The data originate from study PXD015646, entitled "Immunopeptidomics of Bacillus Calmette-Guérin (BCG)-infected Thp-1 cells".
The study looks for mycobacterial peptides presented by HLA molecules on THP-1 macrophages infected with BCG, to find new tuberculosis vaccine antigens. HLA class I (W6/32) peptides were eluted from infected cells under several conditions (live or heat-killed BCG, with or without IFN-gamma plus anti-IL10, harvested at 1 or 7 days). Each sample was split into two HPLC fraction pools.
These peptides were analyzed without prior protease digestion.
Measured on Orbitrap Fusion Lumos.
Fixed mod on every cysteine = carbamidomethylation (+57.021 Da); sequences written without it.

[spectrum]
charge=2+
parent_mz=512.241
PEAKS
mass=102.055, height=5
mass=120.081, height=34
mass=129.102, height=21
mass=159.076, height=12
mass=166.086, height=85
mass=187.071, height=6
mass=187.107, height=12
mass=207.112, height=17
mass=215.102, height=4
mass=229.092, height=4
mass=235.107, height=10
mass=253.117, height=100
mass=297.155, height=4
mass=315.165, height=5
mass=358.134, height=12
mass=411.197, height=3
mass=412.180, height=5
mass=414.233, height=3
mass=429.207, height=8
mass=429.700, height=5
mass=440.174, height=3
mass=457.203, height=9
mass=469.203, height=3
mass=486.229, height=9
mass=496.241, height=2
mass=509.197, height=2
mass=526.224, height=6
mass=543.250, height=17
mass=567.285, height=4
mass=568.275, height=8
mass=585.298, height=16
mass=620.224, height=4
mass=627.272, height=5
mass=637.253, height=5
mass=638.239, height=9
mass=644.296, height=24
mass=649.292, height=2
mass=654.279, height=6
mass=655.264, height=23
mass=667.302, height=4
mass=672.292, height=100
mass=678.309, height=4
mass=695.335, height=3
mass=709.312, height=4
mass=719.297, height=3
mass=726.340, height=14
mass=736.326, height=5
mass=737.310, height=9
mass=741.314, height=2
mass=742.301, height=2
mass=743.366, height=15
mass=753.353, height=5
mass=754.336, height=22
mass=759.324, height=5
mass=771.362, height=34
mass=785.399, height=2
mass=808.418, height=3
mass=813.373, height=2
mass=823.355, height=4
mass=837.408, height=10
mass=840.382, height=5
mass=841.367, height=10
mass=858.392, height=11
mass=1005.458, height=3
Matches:
  DAKNNEVSF [99%]
Mods: none | Elemental formula: C43H66N12O17 | Calculated mass: 1022.4669 Da | Share of listed intensity explained: 78% | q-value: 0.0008 | Protein: Receptor-type tyrosine-protein phosphatase eta (PTPRJ, Q12913) | Position in protein: 1002-1010 | Measured neutral mass: 1022.467 Da | Residues whose order the peaks leave open: D1-A2
Peak labels: 102.06 (imm(E)), 120.08 (imm(F)), 159.08 (a2), 166.09 (y1), 187.07 (b2), 187.11 (int VS), 229.09 (int NN), 235.11 (y2-H2O), 253.12 (y2), 297.16 (b3-H2O), 315.17 (b3), 358.13 (int NNE), 411.20 (b4-H2O), 412.18 (b4-NH3), 429.21 (b4), 429.70 (b8++), 457.20 (int NNEV), 486.23 (int KNNE), 526.22 (b5-NH3), 543.25 (b5), 644.30 (a6), 654.28 (b6-H2O), 655.26 (b6-NH3), 672.29 (b6), 709.31 (y6), 743.37 (a7), 753.35 (b7-H2O), 754.34 (b7-NH3), 771.36 (b7), 837.41 (y7), 840.38 (b8-H2O), 841.37 (b8-NH3), 858.39 (b8)